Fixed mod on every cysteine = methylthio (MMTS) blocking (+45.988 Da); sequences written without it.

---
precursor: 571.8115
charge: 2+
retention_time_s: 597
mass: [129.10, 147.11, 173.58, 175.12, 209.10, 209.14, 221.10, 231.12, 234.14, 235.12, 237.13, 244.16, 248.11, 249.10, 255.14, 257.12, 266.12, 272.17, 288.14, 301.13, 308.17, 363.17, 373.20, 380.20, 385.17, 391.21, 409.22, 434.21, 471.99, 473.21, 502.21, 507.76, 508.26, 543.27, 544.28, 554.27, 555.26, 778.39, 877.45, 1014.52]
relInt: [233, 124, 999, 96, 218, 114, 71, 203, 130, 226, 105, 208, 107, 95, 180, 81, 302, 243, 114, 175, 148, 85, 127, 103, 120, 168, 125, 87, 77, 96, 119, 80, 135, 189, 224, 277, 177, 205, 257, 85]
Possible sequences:
- KHVTLNTDSK (strong)
Modified residues: none | Explained intensity: 16% | Bond coverage: 5 of 9 | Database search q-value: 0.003 | Measured neutral mass: 1141.608 Da
Peak identities: 147.11 = y1, 234.14 = y2, 778.39 = y7, 877.45 = y8, 1014.52 = y9, 507.76 = y9++, 129.10 = y1-H2O

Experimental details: The material is from Mus musculus. Recorded for this sample: material: lacrimal gland; strain: NOR/LtJ (NOD-derived); health: Sjögren's disease model (dry eye); time: 38 weeks of age; extract: urea lysate, S-Trap tryptic digest. Digestion protease: trypsin. Fragmentation by HCD; spectra measured on Orbitrap Fusion ETD.